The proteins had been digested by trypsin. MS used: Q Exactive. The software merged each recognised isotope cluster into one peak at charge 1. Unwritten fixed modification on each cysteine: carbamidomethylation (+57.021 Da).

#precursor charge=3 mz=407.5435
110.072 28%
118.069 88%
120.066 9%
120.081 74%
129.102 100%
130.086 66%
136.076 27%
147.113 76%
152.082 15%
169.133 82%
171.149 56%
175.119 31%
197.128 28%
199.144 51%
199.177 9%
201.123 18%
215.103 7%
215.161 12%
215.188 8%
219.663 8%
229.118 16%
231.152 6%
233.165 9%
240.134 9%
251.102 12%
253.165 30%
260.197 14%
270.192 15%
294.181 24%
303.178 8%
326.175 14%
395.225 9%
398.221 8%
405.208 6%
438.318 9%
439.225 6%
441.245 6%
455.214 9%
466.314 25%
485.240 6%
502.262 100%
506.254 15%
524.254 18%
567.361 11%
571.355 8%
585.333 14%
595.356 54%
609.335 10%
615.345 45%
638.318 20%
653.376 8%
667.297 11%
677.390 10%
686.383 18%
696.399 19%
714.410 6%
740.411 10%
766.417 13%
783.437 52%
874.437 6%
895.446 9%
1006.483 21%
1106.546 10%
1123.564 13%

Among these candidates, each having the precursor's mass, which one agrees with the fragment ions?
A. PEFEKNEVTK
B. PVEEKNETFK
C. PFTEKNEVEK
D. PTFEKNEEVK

Candidate B, PVEEKNETFK.

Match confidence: very high
Assignments: 147.113 [y(1)], 294.181 [y(2)], 395.225 [y(3)], 638.318 [y(5)], 766.417 [y(6)], 895.446 [y(7)], 1123.564 [y(9)], 197.128 [b(2)], 326.175 [b(3)], 455.214 [b(4)], 129.102 [y(1)-18], 130.086 [y(1)-17], 506.254 [y(4)-18], 439.225 [y(7)-18^2], 1006.483 [y(8)-18], 1106.546 [y(9)-17], 169.133 [a(2)], 120.081 [Imm-F]